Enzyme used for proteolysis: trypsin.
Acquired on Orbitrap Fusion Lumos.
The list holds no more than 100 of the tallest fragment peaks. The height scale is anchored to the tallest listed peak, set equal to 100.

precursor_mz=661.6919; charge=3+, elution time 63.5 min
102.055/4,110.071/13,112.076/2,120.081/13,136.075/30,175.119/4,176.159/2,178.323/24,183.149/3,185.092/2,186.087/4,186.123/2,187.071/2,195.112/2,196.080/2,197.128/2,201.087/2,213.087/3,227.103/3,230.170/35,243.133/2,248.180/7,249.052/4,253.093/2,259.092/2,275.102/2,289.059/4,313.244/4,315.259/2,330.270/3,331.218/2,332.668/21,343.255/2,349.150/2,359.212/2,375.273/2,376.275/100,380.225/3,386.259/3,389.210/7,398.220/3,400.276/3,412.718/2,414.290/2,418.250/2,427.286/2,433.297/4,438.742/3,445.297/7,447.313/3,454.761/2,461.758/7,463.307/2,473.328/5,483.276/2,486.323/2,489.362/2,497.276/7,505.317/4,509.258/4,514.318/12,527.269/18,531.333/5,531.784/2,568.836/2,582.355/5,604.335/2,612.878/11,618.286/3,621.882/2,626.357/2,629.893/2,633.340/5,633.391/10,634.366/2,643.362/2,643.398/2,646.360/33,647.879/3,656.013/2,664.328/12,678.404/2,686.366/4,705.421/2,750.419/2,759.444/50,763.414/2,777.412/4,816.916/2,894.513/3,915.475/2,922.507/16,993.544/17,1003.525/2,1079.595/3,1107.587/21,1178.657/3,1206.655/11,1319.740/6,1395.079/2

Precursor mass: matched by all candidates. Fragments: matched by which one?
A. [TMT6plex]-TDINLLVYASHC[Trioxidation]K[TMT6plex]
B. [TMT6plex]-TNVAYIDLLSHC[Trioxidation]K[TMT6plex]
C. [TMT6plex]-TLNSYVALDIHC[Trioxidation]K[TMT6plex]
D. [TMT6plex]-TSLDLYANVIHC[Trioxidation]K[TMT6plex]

Candidate D, [TMT6plex]-TSLDLYANVIHC[Trioxidation]K[TMT6plex].

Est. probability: 90%
Fragment ions:
y1 376.275
y2 527.269
y3 664.328
y3 2+ 332.668
y4 777.412
y4 2+ 389.210
y5 2+ 438.742
b1 331.218
b2 418.250
b3 531.333
b4 646.360
b5 759.444
b6 922.507
b7 993.544
b8 1107.587
b9 1206.655
b10 1319.740
y2-H2O 509.258
a6 894.513
a8 1079.595
a9 1178.657
p-NH3 3+ 656.013
int AN 186.087
int HC[Trioxidation] 289.059
int YAN 349.150
immonium H 110.071
immonium Y 136.075
whole tag 230.170